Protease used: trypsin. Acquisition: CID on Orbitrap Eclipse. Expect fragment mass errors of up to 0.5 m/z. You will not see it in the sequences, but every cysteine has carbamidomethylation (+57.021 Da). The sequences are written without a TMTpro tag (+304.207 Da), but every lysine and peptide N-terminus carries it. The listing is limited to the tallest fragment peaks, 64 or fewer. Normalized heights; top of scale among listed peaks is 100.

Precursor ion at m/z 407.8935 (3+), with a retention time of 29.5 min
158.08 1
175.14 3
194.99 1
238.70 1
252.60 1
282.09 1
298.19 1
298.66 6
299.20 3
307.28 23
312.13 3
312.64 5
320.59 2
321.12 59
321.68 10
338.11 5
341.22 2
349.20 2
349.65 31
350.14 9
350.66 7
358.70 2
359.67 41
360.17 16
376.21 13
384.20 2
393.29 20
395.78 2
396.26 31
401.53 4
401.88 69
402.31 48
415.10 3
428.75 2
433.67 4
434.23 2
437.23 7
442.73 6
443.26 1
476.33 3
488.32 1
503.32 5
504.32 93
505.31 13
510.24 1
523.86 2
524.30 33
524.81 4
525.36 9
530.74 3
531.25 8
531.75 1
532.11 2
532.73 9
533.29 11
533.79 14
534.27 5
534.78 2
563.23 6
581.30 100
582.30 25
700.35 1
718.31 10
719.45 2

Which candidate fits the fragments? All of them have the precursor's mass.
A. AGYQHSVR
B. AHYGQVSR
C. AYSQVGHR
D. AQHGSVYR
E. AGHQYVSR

D, that is, AQHGSVYR. The counts of b and y ions that match are 4 for A, 3 for B, 5 for C, 13 for D and 5 for E.

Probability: 99%
Peak identities: y5+ = 581.30, b2+ = 504.32, precursor-H2O+++ = 401.88, y6++ = 359.67, y4+ or b7++ = 524.30, b4++ = 349.65, y5+ 13C = 582.30, b5++ = 393.29, b2+ 13C = 505.31, b1+ = 376.21, y6+ = 718.31, b3++ = 321.68, y3+ = 437.23, b6++ = 442.73, y2+ = 338.11, a2+ = 476.33, y1+ = 175.14, y6+ 13C = 719.45